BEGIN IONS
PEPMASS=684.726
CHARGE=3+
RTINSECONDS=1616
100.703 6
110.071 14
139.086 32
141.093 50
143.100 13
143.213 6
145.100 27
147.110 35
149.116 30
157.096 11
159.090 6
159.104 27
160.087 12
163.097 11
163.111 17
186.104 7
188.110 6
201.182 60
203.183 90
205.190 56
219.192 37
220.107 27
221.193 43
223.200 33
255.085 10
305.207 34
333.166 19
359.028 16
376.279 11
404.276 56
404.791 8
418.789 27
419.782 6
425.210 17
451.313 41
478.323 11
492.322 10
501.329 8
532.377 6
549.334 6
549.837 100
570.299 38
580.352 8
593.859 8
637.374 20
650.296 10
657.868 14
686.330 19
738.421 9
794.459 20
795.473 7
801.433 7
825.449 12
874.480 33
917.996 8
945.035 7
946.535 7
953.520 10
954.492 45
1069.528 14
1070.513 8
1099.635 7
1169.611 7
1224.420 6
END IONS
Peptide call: (+304.21)-VK(+304.21)FN(+0.98)SETGEK(+304.21) - 0.99
Mods: an iTRAQ 8-plex tag on the N-terminus, an iTRAQ 8-plex tag on K2, deamidation on N4 and an iTRAQ 8-plex tag on K10
Chemical formula: C70[13C]21H150N21[15N]3O28
Theoretical neutral mass: 2051.1667 Da
Intensity explained: 29%
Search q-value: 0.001
From protein: Xanthine dehydrogenase (C7M84_013571, A0A3R7NW33)
Residues: 1155-1164
Neutral mass: 2051.156 Da
Identified fragments: 451.313 is y1 +K(+304.21) | 580.352 is y2 +E | 637.374 is y3 +G | 738.421 is y4 +T | 954.492 is y6 +SE | 1069.528 is y7 +N(+0.98) | 404.276 is b1 +(+304.21)-V | 418.789 is b2^2+ +K(+304.21) | 492.322 is b3^2+ +F | 549.837 is b4^2+ +N(+0.98) | 657.868 is b6^2+ +SE | 801.433 is b9^2+ +TGE | 376.279 is a1 | 305.207 is whole tag

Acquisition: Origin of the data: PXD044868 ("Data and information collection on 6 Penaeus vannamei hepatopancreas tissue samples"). organism=Penaeus vannamei. Sample details: material: hepatopancreas; treatment: white spot syndrome virus infection; time: 12 h post infection. Proteolysis: trypsin. Instrument: Q Exactive HF.